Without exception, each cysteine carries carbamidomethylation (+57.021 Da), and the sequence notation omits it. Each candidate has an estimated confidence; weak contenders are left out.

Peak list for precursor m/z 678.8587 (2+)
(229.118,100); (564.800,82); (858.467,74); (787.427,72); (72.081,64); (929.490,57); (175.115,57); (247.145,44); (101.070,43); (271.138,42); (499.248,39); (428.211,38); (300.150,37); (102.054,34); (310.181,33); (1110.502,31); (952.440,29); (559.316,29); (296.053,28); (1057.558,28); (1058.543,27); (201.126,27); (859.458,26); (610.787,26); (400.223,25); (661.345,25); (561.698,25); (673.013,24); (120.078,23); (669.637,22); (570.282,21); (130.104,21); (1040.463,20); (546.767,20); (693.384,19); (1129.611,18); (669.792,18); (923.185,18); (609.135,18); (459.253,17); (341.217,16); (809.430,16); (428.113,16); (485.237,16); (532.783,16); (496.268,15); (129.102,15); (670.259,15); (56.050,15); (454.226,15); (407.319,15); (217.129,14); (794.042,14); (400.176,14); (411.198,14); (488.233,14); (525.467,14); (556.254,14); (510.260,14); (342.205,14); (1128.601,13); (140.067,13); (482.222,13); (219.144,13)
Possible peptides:
1) VEAQAADLVDGLR 0.99
Modifications: none; Elemental formula: C57H97N17O21; Calculated mass: 1355.7045 Da; Precursor mass error: -1.2 ppm; Share of listed intensity explained: 51%; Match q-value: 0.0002; Source protein: Uncharacterized protein (L484_002346, W9RR71); Position in protein: 172-184; Residues whose order the peaks leave open: V1-E2, D7-L8, V9-L12
Explained peaks: 72.081 (imm(V)); 101.070 (imm(Q)); 102.054 (imm(E)); 175.115 (y1); 201.126 (a2); 229.118 (b2); 271.138 (internal AQA); 300.150 (b3); 428.211 (b4); 482.222 (b5-NH3); 499.248 (b5); 559.316 (y5); 564.800 (y11²⁺); 570.282 (b6); 787.427 (y7); 858.467 (y8); 929.490 (y9); 1057.558 (y10); 1128.601 (y11); 1129.611 (y11 13C)

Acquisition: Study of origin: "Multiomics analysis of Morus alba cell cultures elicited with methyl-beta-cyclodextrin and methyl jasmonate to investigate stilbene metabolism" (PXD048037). Taxonomy: Morus alba. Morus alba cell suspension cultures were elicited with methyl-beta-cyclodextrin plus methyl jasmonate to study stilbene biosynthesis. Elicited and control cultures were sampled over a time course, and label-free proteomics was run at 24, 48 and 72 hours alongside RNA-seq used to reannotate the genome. Sample conditions: material: suspension culture cells; extract: total protein, phenol extraction, tryptic digest. Digestion enzyme: trypsin. The spectra come from 6550 iFunnel Q-TOF LC/MS, and fragmentation was by CID.